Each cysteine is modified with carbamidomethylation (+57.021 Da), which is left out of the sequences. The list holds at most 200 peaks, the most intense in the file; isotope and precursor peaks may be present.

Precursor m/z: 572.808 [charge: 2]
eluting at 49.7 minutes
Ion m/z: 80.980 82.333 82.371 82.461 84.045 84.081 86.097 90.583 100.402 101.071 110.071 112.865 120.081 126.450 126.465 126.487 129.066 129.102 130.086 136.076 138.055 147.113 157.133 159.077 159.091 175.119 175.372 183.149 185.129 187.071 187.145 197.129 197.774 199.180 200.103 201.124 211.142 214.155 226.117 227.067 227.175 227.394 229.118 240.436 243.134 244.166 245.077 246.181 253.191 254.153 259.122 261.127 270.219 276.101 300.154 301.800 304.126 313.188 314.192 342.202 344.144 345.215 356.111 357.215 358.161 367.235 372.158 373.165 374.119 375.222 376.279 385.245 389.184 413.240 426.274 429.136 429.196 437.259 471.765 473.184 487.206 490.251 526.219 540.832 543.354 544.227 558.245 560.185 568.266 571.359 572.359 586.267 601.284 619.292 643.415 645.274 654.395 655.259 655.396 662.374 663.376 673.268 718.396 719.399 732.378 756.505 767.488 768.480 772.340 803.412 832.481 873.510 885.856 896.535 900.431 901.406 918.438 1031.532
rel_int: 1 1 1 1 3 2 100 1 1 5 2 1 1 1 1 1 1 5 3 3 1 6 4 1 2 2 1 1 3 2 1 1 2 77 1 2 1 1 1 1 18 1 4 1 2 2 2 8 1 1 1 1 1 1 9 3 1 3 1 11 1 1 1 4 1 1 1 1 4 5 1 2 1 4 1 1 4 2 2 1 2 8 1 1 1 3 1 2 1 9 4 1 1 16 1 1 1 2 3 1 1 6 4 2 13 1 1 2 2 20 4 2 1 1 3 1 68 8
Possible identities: {"LLDAIEDEVK": "99%"}
Modifications: none
Monoisotopic mass: 1143.6023 Da
Explained intensity: 80%
Bond coverage: 9 of 9
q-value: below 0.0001
Protein's organism: Sordaria macrospora
Measured neutral mass: 1143.601 Da
Order taken from the database: none
Fragment annotation: y1 = 147.113, y2 = 246.181, y3 = 375.222, y4 = 490.251, y5 = 619.292, y6 = 732.378, y7 = 803.412, y8 = 918.438, y9 = 1031.532, b2 = 227.175, b3 = 342.202, b4 = 413.240, y1-H2O = 129.102, y1-NH3 = 130.086, y3-H2O = 357.215, y5-H2O = 601.284, y8-H2O = 900.431, y8-NH3 = 901.406, a2 = 199.180, a4 = 385.245, int. AI-CO = 157.133, int. DA-CO = 159.077, int. AI = 185.129, int. DA = 187.071, int. LD-CO = 201.124, int. ED-H2O = 227.067, int. LD = 229.118, int. IE = 243.134, int. ED = 245.077, int. LDA = 300.154, int. DEV = 344.144, int. EDE-H2O = 356.111, int. IED = 358.161, int. EDE = 374.119, int. DAIE = 429.196, int. EDEV = 473.184, int. IEDE = 487.206, imm E-H2O = 84.045, imm K-NH3 = 84.081, imm L/I = 86.097

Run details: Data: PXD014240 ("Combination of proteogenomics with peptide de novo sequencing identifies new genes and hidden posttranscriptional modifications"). Sample: Sordaria macrospora. Protein cleavage by trypsin.